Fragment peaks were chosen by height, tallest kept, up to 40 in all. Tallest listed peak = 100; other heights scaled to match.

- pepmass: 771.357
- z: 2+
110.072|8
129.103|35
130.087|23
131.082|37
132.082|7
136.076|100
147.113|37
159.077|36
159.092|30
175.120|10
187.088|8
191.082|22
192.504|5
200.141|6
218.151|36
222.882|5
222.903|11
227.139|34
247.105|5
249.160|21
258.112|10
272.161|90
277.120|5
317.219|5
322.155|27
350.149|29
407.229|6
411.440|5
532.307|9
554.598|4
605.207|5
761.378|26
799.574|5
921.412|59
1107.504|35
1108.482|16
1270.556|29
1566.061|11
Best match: SAIYWC(+57.02)NDNTVAK
Certainty: 0.99
Modifications: carbamidomethylation on C6 | Share of listed intensity explained: 72% | Precursor neutral mass: 1540.699 Da | Residues whose order the peaks leave open: S1-A2, Y4-W5, N7-D8, N9-T10
Assignments: 129.103 (y1-H2O) | 130.087 (y1-NH3) | 131.082 (a2) | 136.076 (Imm-Y) | 147.113 (y1) | 159.077 (b2) | 159.092 (Imm-W) | 200.141 (y2-H2O) | 218.151 (y2) | 272.161 (b3) | 317.219 (y3) | 322.155 (internal-YW-CO) | 350.149 (internal-YW) | 532.307 (y5) | 761.378 (y7) | 921.412 (y8) | 1270.556 (y10)

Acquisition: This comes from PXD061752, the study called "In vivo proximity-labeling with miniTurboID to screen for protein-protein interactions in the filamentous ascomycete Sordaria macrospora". Sample origin: Sordaria macrospora. Sample details: material: mycelium, biotin affinity-enriched proteins; medium: Biomalt maize medium. enzyme=trypsin. Data were collected on Q Exactive HF. Where isotope peaks gave a fragment's charge, it was converted to its singly charged m/z.